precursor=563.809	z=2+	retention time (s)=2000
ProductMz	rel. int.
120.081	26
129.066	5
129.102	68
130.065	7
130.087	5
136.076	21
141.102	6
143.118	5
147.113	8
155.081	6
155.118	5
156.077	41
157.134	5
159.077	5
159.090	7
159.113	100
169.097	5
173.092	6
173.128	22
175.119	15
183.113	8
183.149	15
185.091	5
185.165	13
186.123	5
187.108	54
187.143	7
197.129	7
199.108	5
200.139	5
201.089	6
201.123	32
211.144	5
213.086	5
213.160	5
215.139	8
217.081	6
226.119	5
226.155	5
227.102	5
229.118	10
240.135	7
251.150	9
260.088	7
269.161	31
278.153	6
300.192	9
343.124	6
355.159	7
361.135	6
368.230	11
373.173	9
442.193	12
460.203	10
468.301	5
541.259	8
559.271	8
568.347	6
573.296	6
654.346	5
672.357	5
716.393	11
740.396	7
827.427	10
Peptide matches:
1. SVLSGDTVVLH (confidence 99%)
Mods: none; Intensity explained: 41%; Bond coverage: 7 of 10; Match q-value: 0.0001; Peptide ends: one end was not made by the enzyme
Labelled peaks: {"y1+": 156.077, "a2+": 159.113, "b2-H2O+": 169.097, "b2+": 187.108, "y2-H2O+": 251.150, "int(SGD)": 260.088, "y2+": 269.161, "b3+": 300.192, "int(SGDT)": 361.135, "y3+": 368.230, "int(LSGD)": 373.173, "b6-H2O+": 541.259, "b6+": 559.271, "y5+": 568.347, "y7+": 740.396, "y8+": 827.427}

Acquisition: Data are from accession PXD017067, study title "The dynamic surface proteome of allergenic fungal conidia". The sample: organism: Alternaria alternata; material: resting conidia. Peptides were generated by digestion with trypsin. Analysis was carried out on Q Exactive.